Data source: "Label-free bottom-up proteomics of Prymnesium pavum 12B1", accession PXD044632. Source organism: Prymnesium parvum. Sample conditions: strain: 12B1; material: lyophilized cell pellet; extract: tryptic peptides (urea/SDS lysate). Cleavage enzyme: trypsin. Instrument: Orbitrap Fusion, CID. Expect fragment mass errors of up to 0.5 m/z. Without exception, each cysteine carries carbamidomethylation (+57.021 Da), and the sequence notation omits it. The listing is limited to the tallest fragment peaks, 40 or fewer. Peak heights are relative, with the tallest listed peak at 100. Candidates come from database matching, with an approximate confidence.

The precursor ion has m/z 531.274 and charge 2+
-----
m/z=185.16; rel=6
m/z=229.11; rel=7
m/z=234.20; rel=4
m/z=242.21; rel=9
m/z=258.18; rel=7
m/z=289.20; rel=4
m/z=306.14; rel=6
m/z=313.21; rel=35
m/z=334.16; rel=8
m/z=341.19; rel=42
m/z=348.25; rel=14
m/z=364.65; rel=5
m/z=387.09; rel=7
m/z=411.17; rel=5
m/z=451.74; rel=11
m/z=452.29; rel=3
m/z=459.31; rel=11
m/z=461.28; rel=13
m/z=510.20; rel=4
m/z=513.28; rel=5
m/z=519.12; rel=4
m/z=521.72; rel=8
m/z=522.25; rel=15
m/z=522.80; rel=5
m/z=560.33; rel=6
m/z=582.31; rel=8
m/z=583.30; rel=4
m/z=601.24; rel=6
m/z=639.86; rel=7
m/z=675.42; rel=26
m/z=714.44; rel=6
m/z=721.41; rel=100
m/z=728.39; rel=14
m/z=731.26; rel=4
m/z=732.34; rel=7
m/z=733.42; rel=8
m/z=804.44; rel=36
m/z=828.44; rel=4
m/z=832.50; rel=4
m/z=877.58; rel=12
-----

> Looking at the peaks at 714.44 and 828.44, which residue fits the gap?
Gap 114.00: asparagine (N), residue mass 114.04.

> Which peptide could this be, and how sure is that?
SGIEDVINSK
Probability: 0.99

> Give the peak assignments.
ion	m/z
y2	234.20
y3	348.25
y4	461.28
y5	560.33
y6	675.42
y7	804.44
y8++	459.31
b3	258.18
b4	387.09
b6	601.24
b7	714.44
b8	828.44
prec-H2O++	522.25

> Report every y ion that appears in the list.
y2, y3, y4, y5, y6, y7 and y8.